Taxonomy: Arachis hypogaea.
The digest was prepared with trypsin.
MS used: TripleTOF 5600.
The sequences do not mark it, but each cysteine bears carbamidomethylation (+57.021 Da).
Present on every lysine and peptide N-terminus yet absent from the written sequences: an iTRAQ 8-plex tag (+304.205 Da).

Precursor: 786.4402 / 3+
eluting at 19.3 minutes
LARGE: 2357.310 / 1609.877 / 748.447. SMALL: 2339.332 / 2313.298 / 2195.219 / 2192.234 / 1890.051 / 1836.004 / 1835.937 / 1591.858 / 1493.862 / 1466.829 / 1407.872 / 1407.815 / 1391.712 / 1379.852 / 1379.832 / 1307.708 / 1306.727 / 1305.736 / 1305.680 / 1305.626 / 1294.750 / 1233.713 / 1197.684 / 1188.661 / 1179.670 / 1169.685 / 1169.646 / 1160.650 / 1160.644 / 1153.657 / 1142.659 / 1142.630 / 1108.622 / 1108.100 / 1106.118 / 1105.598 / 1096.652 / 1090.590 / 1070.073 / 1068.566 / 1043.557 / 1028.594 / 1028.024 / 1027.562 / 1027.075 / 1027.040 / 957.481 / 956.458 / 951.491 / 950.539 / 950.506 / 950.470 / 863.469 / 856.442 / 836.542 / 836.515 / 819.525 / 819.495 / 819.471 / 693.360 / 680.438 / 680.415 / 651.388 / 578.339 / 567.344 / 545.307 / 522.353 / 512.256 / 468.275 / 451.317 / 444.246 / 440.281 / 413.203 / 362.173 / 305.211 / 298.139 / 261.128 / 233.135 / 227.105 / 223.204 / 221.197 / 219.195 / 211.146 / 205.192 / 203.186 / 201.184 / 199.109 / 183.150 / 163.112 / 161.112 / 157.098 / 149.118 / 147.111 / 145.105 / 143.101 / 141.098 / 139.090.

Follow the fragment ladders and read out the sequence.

The precursor ion at m/z 786.4402 carries charge 3+, so its neutral mass is 2356.299 Da.

The y ladder begins at 19.018 (water plus a proton) and is read from the C-terminus:
y1 451.317: +432.299 = K(+304.21)
y2 522.353: +71.036 = A
y3 651.388: +129.035 = E
y4 748.447: +97.059 = P
y5 863.469: +115.022 = D
y6 950.506: +87.037 = S
y8 1160.644: +210.138 = perhaps L/I + P (order unknown)
y(n) 1890.051: +729.407 = residues left unassigned
Between the last y ion and the whole peptide (MH+): 467.26 = Y with the terminal +304.21

With a proton (1.007) as the starting point, the b ladder from the N-terminus reads:
b1 468.275: +467.268 = Y with the terminal +304.21
b2 567.344: +99.069 = V
b3 680.438: +113.094 = L/I
b4 836.542: +156.104 = R
b6 1096.652: +260.110 = perhaps L/I + M(+15.99), or P + Y (order unknown)
b7 1197.684: +101.032 = T
b8 1294.750: +97.066 = P
b9 1407.815: +113.065 = L/I
b11 1609.877: +202.062 = perhaps A + M, or D + S (order unknown)

Together the steps give YVLR{260.110}TPLSDPEAK, with each open stretch written as its mass. Mass does not tell L from I, so L stands for either.

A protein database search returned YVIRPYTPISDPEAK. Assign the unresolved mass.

260.110 = PY (calculated 260.116)
Peptide mass: 2356.325 Da (calculated).

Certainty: 0.99
Ions assigned: PEA internal (298.139), intact tag (305.211), PYT internal (362.173), PISD internal (413.203), a1 (440.281), y1 (451.317), b1 (468.275), y2 (522.353), b2 (567.344), y3 (651.388), b3 (680.438), y4 (748.447), b4-NH3 (819.495), b4 (836.542), y5 (863.469), y6 (950.506), b6 (1096.652), y8-H2O (1142.630), y8 (1160.644), b7-H2O (1179.670), b7 (1197.684), b8 (1294.750), a9 (1379.832), b9 (1407.815), b11-H2O (1591.858), b11 (1609.877), b13 (1836.004), y14 (1890.051), precursor (2357.310)